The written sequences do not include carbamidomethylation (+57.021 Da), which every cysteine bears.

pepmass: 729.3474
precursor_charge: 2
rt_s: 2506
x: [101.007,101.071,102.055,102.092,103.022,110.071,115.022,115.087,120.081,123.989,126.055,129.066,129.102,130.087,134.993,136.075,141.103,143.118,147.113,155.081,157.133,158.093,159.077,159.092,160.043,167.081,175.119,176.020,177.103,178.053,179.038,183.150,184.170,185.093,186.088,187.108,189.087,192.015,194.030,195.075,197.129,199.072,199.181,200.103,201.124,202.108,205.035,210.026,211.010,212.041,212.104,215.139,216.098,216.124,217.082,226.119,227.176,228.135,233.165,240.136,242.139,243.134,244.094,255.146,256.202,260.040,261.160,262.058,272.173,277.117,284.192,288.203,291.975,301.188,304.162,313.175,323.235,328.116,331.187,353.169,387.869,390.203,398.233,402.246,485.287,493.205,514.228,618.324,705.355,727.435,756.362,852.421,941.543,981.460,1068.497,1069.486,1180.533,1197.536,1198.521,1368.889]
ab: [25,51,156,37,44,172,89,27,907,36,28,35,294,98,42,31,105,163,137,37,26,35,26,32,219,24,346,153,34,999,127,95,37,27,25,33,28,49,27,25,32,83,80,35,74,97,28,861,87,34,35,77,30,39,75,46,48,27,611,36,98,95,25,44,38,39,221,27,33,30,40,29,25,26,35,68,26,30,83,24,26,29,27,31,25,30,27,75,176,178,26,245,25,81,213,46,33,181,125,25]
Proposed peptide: FLESEFSSENLR
P(correct): 99%
Chemical formula: C64H96N16O23
Error: -2.2 ppm
Cleavages seen: 9 of 11
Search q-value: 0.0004
Peak assignments:
175.119	y1
288.203	y2
402.246	y3
618.324	y5
705.355	y6
852.421	y7
981.460	y8
1068.497	y9
1197.536	y10
261.160	b2
390.203	b3
158.093	y1-NH3
233.165	a2
102.055	immonium E
120.081	immonium F

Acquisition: Recorded for this sample: organism: Rattus norvegicus. Protease used: trypsin. Recorded with HCD fragmentation (instrument: Q Exactive).